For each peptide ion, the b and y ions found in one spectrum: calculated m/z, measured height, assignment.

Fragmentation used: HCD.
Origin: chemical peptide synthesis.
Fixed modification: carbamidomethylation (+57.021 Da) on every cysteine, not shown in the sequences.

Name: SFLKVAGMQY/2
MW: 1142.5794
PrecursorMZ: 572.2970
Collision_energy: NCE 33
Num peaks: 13
182.081 100 y1
235.108 68 b2
310.140 23 y2
348.192 19 b3
476.287 5 b4
569.239 5 y5
575.355 25 b5
646.392 25 b6
703.414 62 b7
796.402 23 y7
834.454 61 b8
909.486 31 y8
962.513 12 b9

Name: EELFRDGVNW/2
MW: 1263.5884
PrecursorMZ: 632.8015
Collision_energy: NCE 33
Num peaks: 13
205.097 78 y1
259.092 62 b2
319.140 52 y2
372.177 8 b3
675.346 12 b5
746.358 38 y6
790.373 10 b6
847.394 26 b7
893.426 75 y7
946.463 82 b8
1006.510 94 y8
1060.506 100 b9
1135.553 7 y9

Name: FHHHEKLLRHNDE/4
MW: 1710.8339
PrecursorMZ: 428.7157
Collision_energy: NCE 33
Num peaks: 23
148.060 66 y1
263.087 18 y2
280.130 7 b4++
285.135 100 b2
344.651 8 b5++
408.699 7 b6++
422.194 36 b3
430.890 8 y10+++
445.911 23 b10+++
465.241 12 b7++
476.576 25 y11+++
483.925 9 b11+++
512.780 17 y8++
522.262 56 y12+++
559.252 11 b4
577.302 7 y9++
599.833 12 b9++
645.831 24 y10++
670.290 9 y5
714.361 11 y11++
783.374 13 y6
896.458 8 y7
1024.553 6 y8

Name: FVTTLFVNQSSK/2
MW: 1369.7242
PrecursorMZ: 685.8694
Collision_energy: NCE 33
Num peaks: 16
147.113 4 y1
234.145 7 y2
247.144 63 b2
321.177 16 y3
348.192 12 b3
405.211 2 y7++
449.235 15 y4
461.753 3 y8++
562.324 5 b5
563.278 44 y5
662.347 44 y6
809.415 100 y7
922.499 39 y8
1023.547 27 y9
1124.595 64 y10
1223.663 3 y11

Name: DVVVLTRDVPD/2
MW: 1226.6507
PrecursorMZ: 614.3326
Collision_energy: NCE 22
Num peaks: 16
215.103 13 b2
231.098 100 y2
314.171 17 b3
413.239 10 b4
449.753 3 b8++
457.751 1 y8++
507.285 7 y9++
526.324 2 b5
601.294 3 y5
702.342 12 y6
783.472 5 b7
815.426 17 y7
898.499 7 b8
914.494 18 y8
997.568 90 b9
1013.563 9 y9

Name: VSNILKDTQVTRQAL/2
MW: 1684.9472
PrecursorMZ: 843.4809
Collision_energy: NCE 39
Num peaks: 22
132.102 4 y1
187.108 13 b2
301.151 87 b3
331.198 3 y3
414.235 21 b4
487.299 11 y4
527.319 2 b5
580.325 10 y10++
588.346 24 y5
636.867 2 y11++
678.386 2 b12++
687.415 16 y6
770.441 4 b7
793.947 2 y14++
815.473 19 y7
916.521 100 y8
1031.548 86 y9
1098.615 2 b10
1159.643 92 y10
1272.727 71 y11
1385.811 8 y12
1499.854 3 y13

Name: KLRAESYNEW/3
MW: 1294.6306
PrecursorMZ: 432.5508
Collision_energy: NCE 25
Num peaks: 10
205.097 62 y1
343.203 3 b6++
398.287 1 b3
424.735 16 b7++
481.756 64 b8++
546.278 100 b9++
598.367 4 b5
685.399 3 b6
848.462 9 b7
962.505 8 b8

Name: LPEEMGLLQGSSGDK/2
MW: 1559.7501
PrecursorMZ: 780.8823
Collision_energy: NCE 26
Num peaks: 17
147.113 11 y1
211.144 11 b2
340.187 11 b3
406.193 11 y4
469.229 16 b4
550.247 32 y6
600.270 11 b5
657.291 11 b6
678.305 16 y7
724.340 100 y14++
770.375 16 b7
791.389 32 y8
904.473 11 y9
961.495 42 y10
1092.535 21 y11
1221.578 16 y12
1350.621 16 y13

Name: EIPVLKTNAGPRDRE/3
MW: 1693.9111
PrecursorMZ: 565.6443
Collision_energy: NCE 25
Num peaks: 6
243.134 15 b2
508.249 7 y9++
572.297 15 y10++
628.839 26 y11++
678.373 7 y12++
726.900 100 y13++